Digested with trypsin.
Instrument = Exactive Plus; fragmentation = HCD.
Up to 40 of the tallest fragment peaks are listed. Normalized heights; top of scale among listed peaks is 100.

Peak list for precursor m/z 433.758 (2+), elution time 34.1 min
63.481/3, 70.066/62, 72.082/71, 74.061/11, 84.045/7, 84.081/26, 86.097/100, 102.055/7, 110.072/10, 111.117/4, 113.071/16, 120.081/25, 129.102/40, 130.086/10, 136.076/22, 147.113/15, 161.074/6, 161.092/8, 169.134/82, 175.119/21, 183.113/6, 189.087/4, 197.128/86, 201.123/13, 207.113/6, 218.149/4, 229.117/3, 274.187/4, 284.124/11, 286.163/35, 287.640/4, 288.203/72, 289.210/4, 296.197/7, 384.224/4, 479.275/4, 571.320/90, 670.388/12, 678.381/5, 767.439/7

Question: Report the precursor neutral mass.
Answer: 865.501 Da [(m/z − 1.00728) × 2].

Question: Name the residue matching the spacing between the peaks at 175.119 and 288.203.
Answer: Between the peaks lies a gap of 113.084, matching leucine or isoleucine (L/I), for which the residue mass is 113.084.

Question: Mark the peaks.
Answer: 86.097 = imm(L/I); 571.320 = y5; 197.128 = b2; 169.134 = a2; 288.203 = y2; 72.082 = imm(V); 70.066 = imm(P); 286.163 = y5 2+; 175.119 = y1; 201.123 = internal-DI-CO; 670.388 = y6; 284.124 = internal-PAD; 767.439 = y7; 296.197 = b3; 384.224 = y7 2+; 229.117 = internal-DI

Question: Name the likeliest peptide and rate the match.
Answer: VPVPADIR, very high

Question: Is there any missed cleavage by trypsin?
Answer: There are none.

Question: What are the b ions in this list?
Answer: b2 and b3.